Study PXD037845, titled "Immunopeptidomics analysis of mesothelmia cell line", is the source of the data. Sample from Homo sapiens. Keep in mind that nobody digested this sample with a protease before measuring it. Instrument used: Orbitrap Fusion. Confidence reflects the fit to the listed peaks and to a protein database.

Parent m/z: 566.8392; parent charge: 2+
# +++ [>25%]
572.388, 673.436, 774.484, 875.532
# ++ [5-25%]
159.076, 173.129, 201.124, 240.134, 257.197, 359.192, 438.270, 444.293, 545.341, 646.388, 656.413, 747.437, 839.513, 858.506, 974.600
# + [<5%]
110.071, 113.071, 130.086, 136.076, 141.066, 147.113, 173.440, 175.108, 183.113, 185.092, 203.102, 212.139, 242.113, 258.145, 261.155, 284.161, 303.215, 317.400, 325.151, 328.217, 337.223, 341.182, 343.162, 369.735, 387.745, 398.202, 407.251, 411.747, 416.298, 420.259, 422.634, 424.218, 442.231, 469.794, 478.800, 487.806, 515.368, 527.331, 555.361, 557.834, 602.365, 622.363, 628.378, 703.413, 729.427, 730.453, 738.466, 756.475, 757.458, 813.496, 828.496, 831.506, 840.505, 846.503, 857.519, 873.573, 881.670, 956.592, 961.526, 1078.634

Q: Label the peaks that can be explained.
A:
- y1, 147.113
- y2, 303.215
- y3, 416.298
- y4, 515.368
- y5, 572.388
- y6, 673.436
- y6^2, 337.223
- y7, 774.484
- y7^2, 387.745
- y8, 875.532
- y8^2, 438.270
- y9, 974.600
- y9^2, 487.806
- b2, 159.076
- b3, 258.145
- b4, 359.192
- y1-17, 130.086
- y5-17, 555.361
- y6-17, 656.413
- y6-18^2, 328.217
- y7-18, 756.475
- y7-17, 757.458
- y8-18, 857.519
- y8-17, 858.506
- y9-18, 956.592
- y9-18^2, 478.800
- b2-18, 141.066
- b3-18, 240.134
- b4-18, 341.182
- b5-18, 442.231
- p-18^2, 557.834
- int(TV-28), 173.129
- int(TT-28), 175.108
- int(TV-18), 183.113
- int(TT-18), 185.092
- int(TV), 201.124
- int(TT), 203.102

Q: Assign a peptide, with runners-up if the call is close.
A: GTVTTTGVLRK - secure

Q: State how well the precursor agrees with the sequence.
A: The calculated m/z is 566.8379, so the error is +2.4 ppm.

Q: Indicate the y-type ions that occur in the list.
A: y1, y2, y3, y4, y5, y6, y7, y8 and y9.

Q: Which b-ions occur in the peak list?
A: b2, b3 and b4.